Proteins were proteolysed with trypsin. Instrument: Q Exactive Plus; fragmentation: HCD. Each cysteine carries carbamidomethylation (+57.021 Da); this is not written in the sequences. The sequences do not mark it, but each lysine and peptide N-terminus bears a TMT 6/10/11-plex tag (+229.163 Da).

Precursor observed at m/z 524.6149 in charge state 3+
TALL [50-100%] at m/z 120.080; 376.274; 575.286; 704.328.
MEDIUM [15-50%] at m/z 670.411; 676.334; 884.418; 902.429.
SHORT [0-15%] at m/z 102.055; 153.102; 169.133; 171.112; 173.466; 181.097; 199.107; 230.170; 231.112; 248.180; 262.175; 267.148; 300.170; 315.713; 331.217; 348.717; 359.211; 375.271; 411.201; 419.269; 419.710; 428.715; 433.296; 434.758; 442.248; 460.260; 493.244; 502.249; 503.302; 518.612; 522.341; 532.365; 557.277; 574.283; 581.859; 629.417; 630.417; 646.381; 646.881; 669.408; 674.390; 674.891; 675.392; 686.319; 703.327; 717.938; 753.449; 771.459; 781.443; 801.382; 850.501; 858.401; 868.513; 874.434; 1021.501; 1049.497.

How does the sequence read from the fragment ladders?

The precursor at m/z 524.6149 with charge 3+ has a neutral mass of 1570.823 Da.

Reading from the C-terminal end, the y series starts at water plus a proton (19.018):
y1 376.274: +357.256 = K(+229.16)
y3 670.411: +294.137 = possibly F + F
y4 771.459: +101.048 = T
y5 868.513: +97.054 = P
MH+ minus the last y ion: 703.32 = a gap of unknown composition

Reading the b ions from the N-terminus, with a proton (1.007) as the start:
b1 359.211: +358.204 = E with the terminal +229.16
b2 460.260: +101.049 = T
b3 575.286: +115.026 = D
b4 704.328: +129.042 = E
b5 801.382: +97.054 = P
b6 902.429: +101.047 = T
b7 1049.497: +147.068 = F
Last b -> MH+ - H2O (whole peptide): 504.32 = tentatively F + K(+229.16), order unknown

Between the cleavages of b 1049.497 and y 376.274, by the precursor mass: 147.07 = F

Peptide match ETDEPTFFK; calc. mass 1570.828 Da.

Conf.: confident, 99%
Annotated peaks: b4 704.33, b3 575.29, y1 376.27, F immonium 120.08, y3 670.41, b6-H2O 884.42, b6 902.43, a4 676.33, y4 771.46, cleaved tag 230.17, internal-PT-H2O 181.10, internal-PT-CO 171.11, a6 874.43, internal-PT 199.11, b2 460.26, b1 359.21, b4-H2O 686.32, b7 1049.50, b5 801.38, internal-PTFF 493.24, y5-H2O 850.50, prec-H2O^3+ 518.61, E immonium 102.06, y2^2+ 262.18, y5 868.51, y5^2+ 434.76, y4-H2O 753.45, a7 1021.50, a1 331.22, b3-H2O 557.28, b2-H2O 442.25